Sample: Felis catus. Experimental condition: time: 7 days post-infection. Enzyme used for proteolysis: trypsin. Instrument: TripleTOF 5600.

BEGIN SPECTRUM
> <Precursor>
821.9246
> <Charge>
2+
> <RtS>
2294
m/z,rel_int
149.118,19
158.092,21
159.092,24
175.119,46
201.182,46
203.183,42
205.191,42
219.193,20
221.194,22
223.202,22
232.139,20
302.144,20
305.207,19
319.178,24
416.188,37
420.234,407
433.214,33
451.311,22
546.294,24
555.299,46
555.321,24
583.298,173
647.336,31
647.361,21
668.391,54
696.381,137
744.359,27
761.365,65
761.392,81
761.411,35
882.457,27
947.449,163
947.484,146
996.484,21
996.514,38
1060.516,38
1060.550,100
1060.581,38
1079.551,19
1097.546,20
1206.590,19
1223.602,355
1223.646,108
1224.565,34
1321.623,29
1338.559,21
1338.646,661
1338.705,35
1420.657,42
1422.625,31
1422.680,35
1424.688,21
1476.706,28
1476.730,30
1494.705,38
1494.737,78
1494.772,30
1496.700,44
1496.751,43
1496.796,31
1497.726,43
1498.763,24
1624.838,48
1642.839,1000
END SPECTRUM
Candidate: [iTRAQ8plex]-DYIWNTLNSGR (prob. 99%)
Mods: an iTRAQ 8-plex tag on the N-terminus | Monoisotopic mass: 1641.8418 Da | Error: -4.3 ppm | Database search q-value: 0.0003 | Species: Felis catus
Explained peaks: [(1642.839, "parent"), (420.234, "b1"), (1223.602, "y10"), (583.298, "b2"), (947.484, "y8"), (696.381, "b3"), (1060.550, "y9"), (761.392, "y7"), (668.391, "a3"), (555.299, "a2"), (175.119, "y1"), (996.514, "b5"), (416.188, "y4-17"), (433.214, "y4"), (647.336, "y6"), (744.359, "y7-17"), (882.457, "b4"), (546.294, "y5"), (319.178, "y3"), (159.092, "imm W"), (158.092, "y1-17"), (232.139, "y2"), (302.144, "y3-17"), (1097.546, "b6"), (1079.551, "b6-18"), (1206.590, "y10-17")]